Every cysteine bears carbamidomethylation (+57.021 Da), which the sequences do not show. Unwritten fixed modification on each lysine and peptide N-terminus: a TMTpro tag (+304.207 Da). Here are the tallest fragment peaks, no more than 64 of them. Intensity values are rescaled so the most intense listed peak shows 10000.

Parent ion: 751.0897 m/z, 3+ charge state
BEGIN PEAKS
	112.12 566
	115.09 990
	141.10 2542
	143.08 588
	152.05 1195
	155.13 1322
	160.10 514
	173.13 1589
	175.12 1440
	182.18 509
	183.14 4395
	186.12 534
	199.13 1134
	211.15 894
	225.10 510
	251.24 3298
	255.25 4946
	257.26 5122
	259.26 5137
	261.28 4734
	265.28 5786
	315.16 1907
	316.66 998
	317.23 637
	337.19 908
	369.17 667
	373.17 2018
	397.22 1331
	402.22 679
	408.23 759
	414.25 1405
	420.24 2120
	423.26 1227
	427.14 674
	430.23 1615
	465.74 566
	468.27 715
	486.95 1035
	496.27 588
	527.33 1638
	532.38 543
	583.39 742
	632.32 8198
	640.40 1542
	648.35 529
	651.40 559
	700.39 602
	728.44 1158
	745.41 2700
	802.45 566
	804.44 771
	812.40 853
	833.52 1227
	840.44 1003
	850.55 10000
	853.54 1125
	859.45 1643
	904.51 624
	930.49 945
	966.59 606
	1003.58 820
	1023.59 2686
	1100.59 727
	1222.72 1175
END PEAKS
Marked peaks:
- y1 +R, 175.12
- y4 +PAA, 414.25
- y5 +L, 527.33
- y6 +L, 640.40
- y8 +PL, 850.55
- y12, 1222.72
- b1 +D, 420.24
- b3 +PD, 632.32
- b4 +L, 745.41
- b6 +GG, 859.45
- b7 +A, 930.49
- y4-NH3, 397.22
- y8-NH3, 833.52
- int(SLGD), 373.17
Interpretation: DPDLGGAVSLGDPLLLPAAR, probability 99%
Modifications: only the fixed ones | Calculated monoisotopic mass: 2250.2544 Da | Backbone bonds with an ion: 11 of 19 | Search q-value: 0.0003 | Protein: HCLS1-binding protein 3 (Hs1bp3, G3HDI8) | Residues: 267-286 | Species: Cricetulus griseus | Specificity: one end was not made by the enzyme | Residues whose order the peaks leave open: P2-D3, S9-D12, P13-L14, P17-A19

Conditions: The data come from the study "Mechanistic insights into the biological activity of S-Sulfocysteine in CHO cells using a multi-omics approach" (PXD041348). The sample originates from Cricetulus griseus. Sample conditions: run type: fraction series; strain: CHO-K1 GS; material: cells; extract: tryptic peptides, high pH reversed-phase fraction; fraction: fraction 2. Digestion of the proteins employed trypsin. The data come from timsTOF Pro.